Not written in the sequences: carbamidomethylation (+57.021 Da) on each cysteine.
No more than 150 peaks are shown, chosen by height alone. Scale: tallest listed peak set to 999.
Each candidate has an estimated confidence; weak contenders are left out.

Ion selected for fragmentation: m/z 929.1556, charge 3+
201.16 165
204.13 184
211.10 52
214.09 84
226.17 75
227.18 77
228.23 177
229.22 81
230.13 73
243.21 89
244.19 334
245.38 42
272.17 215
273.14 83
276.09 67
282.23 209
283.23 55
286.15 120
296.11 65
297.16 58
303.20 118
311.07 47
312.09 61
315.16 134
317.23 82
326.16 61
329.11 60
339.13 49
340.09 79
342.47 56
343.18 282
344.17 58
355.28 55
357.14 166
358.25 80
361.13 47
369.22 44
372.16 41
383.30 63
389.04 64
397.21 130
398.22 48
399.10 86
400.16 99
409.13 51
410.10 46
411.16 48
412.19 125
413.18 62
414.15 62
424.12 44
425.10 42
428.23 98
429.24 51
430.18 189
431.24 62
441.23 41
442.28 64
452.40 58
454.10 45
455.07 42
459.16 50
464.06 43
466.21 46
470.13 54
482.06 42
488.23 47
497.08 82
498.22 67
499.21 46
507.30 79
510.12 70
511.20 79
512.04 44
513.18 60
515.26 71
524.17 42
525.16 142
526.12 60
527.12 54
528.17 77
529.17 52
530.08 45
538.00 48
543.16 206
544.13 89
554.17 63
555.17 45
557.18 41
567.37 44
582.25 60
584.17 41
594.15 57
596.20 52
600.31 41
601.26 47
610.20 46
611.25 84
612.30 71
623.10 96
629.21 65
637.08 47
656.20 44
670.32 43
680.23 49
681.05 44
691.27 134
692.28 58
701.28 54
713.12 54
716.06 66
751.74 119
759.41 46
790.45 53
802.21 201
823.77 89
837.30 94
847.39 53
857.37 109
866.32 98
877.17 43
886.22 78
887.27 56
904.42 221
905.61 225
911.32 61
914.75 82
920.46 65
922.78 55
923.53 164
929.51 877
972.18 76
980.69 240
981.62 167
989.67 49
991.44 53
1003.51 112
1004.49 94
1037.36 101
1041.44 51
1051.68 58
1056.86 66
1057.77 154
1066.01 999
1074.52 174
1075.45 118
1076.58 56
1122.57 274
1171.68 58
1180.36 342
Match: ISVQDIGLDNQTAADGLAVGRPSGFVGK
Confidence in the match: secure
Close rivals: n/a
Mods: none
Mass error: +1.6 ppm
Matched intensity: 29%
Cleavages seen: 13 of 27
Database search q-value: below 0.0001
Protein match: Probable D-serine dehydratase (dsdA, P54555)
Residues the ladder does not order: I1-S2, V3-Q4, G7-L8, D9-Q11, T12-L17, G20-R21, P22-S23, G24-F25, G27-K28
Fragment assignments:
204.13  y2+ +GK
303.20  y3+ +V
507.30  y5+ +GF
691.27  y7+ +PS
904.42  y9+ +GR
1003.51  y10+ +V
1074.52  y11+ +A
802.21  y17++
980.69  y20++ +DNQ
1066.01  y22++ +GL
1122.57  y23++ +I
201.16  b2+ +IS
428.23  b4+ +VQ
543.16  b5+ +D
656.20  b6+ +I
286.15  y3-NH3+
525.16  b5-H2O+
272.17  a3+
400.16  a4+
1037.36  b10-H2O+ or y21++
526.12  b5-H2O+ isotope
544.13  b5+ isotope
692.28  y7+ isotope
1075.45  y11+ isotope

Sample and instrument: Taxon: Bacillus subtilis subsp. subtilis NCIB 3610 = ATCC 6051 = DSM 10. The sample: strain: NCIB 3610; material: pellicle biofilm cells; time: 32 h. Protease for the digest: trypsin. Fragment ions were generated by HCD. Fragment tolerance: 0.5 m/z.